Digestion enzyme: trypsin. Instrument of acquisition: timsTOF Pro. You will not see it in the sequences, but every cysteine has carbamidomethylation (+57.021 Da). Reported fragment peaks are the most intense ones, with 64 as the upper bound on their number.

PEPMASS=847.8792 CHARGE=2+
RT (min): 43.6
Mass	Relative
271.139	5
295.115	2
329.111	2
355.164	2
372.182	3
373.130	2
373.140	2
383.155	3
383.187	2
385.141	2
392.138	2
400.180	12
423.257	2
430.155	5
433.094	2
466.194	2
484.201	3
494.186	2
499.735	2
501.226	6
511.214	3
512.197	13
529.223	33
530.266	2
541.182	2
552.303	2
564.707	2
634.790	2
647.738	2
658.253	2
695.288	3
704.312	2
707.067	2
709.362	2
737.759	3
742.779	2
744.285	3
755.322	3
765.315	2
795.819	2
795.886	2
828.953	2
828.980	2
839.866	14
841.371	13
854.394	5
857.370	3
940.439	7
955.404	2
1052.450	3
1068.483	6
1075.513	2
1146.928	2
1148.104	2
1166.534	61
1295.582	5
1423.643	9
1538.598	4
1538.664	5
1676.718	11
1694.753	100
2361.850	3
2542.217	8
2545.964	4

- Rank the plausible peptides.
  VGNEEPEVECEIYK, 99%

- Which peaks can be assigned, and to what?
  [(271.14, "b3+"), (383.16, "b4-NH3+"), (400.18, "b4+"), (423.26, "y3+"), (430.16, "int(GNEE)"), (501.23, "a5+"), (511.21, "b5-H2O+"), (512.20, "b5-NH3+"), (529.22, "b5+"), (552.30, "y4+"), (704.31, "y11-NH3++"), (744.29, "int(PEVECE)"), (755.32, "b7+"), (841.37, "y6+"), (854.39, "b8+"), (940.44, "y7+"), (1052.45, "y8-NH3+"), (1166.53, "y9+"), (1295.58, "y10+"), (1538.66, "y12+"), (1694.75, "p+")]

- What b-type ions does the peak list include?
  b3, b4, b5, b7 and b8.

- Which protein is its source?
  Cystatin fetuin-A-type domain-containing protein (A0A8C2G1P3, Cyprinus carpio), residues 240 to 253 (other genes whose proteins hold it: 5).

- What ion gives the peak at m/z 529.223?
  That peak, m/z 529.223, is b5+: the first 5 residues (VGNEE), charge 1+.